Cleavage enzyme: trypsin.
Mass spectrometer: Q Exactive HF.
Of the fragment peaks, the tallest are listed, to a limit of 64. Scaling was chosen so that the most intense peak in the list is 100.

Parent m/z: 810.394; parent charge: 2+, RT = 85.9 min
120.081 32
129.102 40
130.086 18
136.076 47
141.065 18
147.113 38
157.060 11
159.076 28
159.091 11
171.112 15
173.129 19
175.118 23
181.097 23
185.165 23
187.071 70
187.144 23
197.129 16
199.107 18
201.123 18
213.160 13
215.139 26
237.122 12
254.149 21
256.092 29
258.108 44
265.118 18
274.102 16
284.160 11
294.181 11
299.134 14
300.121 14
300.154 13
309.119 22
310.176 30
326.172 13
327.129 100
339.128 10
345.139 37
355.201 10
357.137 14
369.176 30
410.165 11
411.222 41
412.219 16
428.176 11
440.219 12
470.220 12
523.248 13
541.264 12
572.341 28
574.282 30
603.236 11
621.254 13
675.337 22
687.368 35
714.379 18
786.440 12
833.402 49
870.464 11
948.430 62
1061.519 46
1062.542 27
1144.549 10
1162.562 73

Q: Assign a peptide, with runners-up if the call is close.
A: ADASITIDGTTYTYK
Estimated confidence: secure

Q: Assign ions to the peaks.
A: 147.113: y1, 310.176: y2, 411.222: y3, 574.282: y4, 675.337: y5, 833.402: y7, 948.430: y8, 1061.519: y9, 1162.562: y10, 187.071: b2, 258.108: b3, 345.139: b4, 129.102: y1-H2O, 130.086: y1-NH3, 1144.549: y10-H2O, 327.129: b4-H2O, 541.264: b6-H2O, 159.076: a2, 173.129: int(SI-CO), 187.144: int(IT-CO), 197.129: int(IT-H2O), 201.123: int(SI), 215.139: int(IT), 237.122: int(TY-CO), 256.092: int(DAS-H2O), 265.118: int(TY), 274.102: int(DAS), 136.076: Y immonium

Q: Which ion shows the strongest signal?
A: Identity of m/z 327.129: b4-H2O - the first 4 residues (ADAS), charge 1+ after loss of water.

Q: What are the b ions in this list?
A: b2, b3 and b4.

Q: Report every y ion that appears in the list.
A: y1, y2, y3, y4, y5, y7, y8, y9 and y10.

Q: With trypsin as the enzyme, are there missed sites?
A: Count: 0.